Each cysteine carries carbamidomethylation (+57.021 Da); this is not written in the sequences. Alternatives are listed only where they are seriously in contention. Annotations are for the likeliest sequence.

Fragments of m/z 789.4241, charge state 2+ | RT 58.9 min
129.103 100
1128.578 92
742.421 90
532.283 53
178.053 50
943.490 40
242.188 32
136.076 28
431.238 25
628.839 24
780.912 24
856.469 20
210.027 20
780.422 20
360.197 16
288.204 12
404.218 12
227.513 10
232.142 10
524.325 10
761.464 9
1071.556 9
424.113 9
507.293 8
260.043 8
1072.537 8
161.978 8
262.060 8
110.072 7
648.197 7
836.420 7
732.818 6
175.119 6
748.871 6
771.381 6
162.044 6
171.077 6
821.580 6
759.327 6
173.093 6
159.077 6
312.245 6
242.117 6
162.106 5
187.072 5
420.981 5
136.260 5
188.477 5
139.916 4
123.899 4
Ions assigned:
internal TA 173.09
y1 175.12
y2 232.14
internal LK 242.19
y3 360.20
y4 431.24
b5 507.29
y5 532.28
y12^2+ 628.84
y7 742.42
precursor-H2O^2+ 780.42
precursor-NH3^2+ 780.91
b8 836.42
y8 856.47
y9 943.49
y10 1071.56
y11 1128.58
Proposed peptides:
- (-17.03)-QPLKGQSNPITAQGR - very high
Modifications: cyclisation to pyroglutamate on the N-terminus | Molecular formula: C67H112N22O22 | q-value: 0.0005 | Source protein: Pectinesterase (RchiOBHm_Chr7g0237051, A0A2P6PH30) | Location: 419-433 | Observed mass: 1576.834 Da | Order not shown by the fragments: Q1-L3, P9-I10

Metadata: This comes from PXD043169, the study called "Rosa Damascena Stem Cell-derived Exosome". The sample comes from Rosa x damascena. Recorded for this sample: material: stem cell-derived exosome; extract: SDS-PAGE in-gel tryptic digest. The digest was prepared with trypsin. Instrument | Q Exactive.